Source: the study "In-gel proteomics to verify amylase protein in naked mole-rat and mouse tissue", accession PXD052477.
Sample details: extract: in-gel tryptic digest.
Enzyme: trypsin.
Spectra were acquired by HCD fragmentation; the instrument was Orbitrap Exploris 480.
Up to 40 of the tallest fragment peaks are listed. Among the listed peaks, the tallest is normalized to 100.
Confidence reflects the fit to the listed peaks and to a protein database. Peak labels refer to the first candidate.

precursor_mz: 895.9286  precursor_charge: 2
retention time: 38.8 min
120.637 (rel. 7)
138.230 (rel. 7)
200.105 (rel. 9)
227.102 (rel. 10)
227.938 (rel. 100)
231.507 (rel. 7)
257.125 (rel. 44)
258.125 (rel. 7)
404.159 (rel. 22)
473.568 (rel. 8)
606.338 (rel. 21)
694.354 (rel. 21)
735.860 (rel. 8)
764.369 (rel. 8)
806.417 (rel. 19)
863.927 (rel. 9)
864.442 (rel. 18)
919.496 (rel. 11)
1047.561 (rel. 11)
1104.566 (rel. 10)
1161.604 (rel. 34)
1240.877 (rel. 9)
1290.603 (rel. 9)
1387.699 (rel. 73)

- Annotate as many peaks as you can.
  606.338 is y5; 806.417 is y7; 919.496 is y8; 1047.561 is y10; 1161.604 is y12; 1387.699 is y14; 694.354 is y14^2; 200.105 is b2; 257.125 is b3; 404.159 is b4; 863.927 is precursor-64^2; 227.102 is int(PE)

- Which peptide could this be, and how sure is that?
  {"AQGM[+15.9949]PEGGGALAEGFQVR": "very high"}

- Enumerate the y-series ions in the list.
  y5, y7, y8, y10, y12 and y14.

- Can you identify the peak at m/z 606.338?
  The annotation at m/z 606.338 is y5, which stands for the last 5 residues (GFQVR), charge 1+.

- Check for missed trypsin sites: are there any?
  No.